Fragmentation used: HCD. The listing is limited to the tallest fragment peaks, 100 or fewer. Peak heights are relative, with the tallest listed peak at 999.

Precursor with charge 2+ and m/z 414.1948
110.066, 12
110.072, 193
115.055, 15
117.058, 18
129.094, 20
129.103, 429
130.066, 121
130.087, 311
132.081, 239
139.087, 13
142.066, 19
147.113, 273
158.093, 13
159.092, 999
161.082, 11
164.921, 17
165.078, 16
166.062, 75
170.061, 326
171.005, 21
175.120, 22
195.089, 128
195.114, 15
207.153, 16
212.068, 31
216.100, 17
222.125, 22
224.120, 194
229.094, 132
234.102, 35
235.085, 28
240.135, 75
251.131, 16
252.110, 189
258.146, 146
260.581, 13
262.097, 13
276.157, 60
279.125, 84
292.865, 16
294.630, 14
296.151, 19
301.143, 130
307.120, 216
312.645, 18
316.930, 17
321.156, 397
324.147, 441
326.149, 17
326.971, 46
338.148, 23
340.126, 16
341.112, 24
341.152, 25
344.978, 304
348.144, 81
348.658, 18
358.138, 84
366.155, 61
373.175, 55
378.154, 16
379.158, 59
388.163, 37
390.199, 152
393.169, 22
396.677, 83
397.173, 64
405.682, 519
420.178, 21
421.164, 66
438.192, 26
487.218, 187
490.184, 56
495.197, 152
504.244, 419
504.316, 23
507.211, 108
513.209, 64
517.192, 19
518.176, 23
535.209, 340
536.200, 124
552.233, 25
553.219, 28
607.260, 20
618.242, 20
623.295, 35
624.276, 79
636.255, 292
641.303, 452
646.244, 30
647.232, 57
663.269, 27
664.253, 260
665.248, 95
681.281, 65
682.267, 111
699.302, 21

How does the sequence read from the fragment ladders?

Precursor record: m/z 414.1948 | charge 2+ | neutral mass 826.375 Da.

y series, reading in from the C-terminus, initial value water plus a proton (19.018):
y1 147.113: +128.095 = K
y2 276.157: +129.044 = E
y3 390.199: +114.042 = N
y4 504.244: +114.045 = N
y5 641.303: +137.059 = H
Delta mass, final y ion to intact peptide (MH+): 186.08 = W

b ladder (N-terminus first), start = proton (1.007):
b2 324.147: +323.140 = possibly H + W
b3 438.192: +114.045 = N
b4 552.233: +114.041 = N
b5 681.281: +129.048 = E
Interval from the last b ion to the full peptide (MH+ less H2O): 128.09 = K

It matches WHNNEK, which is 826.372 Da by calculation.

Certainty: high, 98%
Ions assigned:
110.072 → imm H
129.103 → y1-H2O
130.087 → y1-NH3
147.113 → y1
159.092 → imm W
229.094 → internal-NN
252.110 → internal-HN
258.146 → y2-H2O
276.157 → y2
296.151 → a2
312.645 → y5-NH3 2+
321.156 → y5 2+
324.147 → b2
340.126 → internal-NNE-H2O
358.138 → internal-NNE
366.155 → internal-HNN
373.175 → y3-NH3
390.199 → y3
405.682 → p-NH3 2+
420.178 → b3-H2O
421.164 → b3-NH3
438.192 → b3
487.218 → y4-NH3
495.197 → internal-HNNE
504.244 → y4
535.209 → b4-NH3
552.233 → b4
623.295 → y5-H2O
624.276 → y5-NH3
641.303 → y5
663.269 → b5-H2O
664.253 → b5-NH3
681.281 → b5